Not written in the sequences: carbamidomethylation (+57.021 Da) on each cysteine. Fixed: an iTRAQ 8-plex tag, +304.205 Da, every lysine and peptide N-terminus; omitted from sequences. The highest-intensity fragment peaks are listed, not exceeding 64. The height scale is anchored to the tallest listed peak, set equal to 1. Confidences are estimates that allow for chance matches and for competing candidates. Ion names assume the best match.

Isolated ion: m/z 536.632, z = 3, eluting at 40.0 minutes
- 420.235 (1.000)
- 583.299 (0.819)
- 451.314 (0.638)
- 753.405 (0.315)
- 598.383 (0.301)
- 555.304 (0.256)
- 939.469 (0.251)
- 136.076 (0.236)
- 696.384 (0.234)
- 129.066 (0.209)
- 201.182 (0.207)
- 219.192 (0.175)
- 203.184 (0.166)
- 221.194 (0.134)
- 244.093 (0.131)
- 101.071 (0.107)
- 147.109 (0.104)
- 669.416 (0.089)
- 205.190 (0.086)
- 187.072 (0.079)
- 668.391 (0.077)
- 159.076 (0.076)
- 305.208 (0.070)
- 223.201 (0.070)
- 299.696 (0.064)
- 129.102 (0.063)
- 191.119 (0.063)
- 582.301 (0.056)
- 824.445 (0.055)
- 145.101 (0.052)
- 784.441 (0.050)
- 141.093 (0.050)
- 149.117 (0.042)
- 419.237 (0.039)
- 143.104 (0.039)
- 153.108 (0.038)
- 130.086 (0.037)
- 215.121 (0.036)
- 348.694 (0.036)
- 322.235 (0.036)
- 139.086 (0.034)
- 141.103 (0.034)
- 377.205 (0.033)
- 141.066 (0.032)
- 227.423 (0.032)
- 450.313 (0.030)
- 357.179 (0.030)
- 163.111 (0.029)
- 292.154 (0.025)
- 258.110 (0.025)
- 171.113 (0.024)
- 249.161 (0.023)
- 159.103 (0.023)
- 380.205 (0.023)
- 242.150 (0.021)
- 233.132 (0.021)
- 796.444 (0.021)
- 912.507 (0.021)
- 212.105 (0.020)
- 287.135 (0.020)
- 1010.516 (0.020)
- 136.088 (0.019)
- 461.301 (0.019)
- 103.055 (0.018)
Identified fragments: y1+ +K 451.314 | y2+ +F 598.383 | y2++ 299.696 | y3+ +A 669.416 | y4+ +D 784.441 | y6+ +GA 912.507 | b1+ +D 420.235 | b2+ +Y 583.299 | b3+ +L 696.384 | b4+ +G 753.405 | b5+ +A 824.445 | b6+ +D 939.469 | b7+ +A 1010.516 | y5-H2O++ 419.237 | a2+ 555.304 | a3+ 668.391 | a5+ 796.444 | int. GA-CO 101.071 | int. GA 129.066 | int. AD-CO 159.076 | int. LG 171.113 | int. AD 187.072 | int. LGA 242.150 | int. GAD 244.093 | int. ADA 258.110 | immonium Y 136.076
Top hit: DYLGADAFK
Conf.: secure, 99%
Also possible: -
Molecular formula: C60[13C]14H114N16[15N]2O21; Calculated monoisotopic mass: 1606.8816 Da; Backbone bonds with an ion: 8 of 8; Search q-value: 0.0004; Observed mass: 1606.874 Da

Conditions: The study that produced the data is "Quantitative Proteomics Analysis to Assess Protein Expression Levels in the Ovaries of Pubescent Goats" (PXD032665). Source organism: Capra hircus. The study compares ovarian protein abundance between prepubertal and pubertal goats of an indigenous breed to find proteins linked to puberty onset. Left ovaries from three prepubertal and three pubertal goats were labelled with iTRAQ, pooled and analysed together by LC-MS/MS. Recorded for this sample: strain: Anhui white goat; material: ovary; itraq mix: prepubertal and pubertal ovaries. The proteins had been digested by trypsin. Source instrument: Q Exactive HF.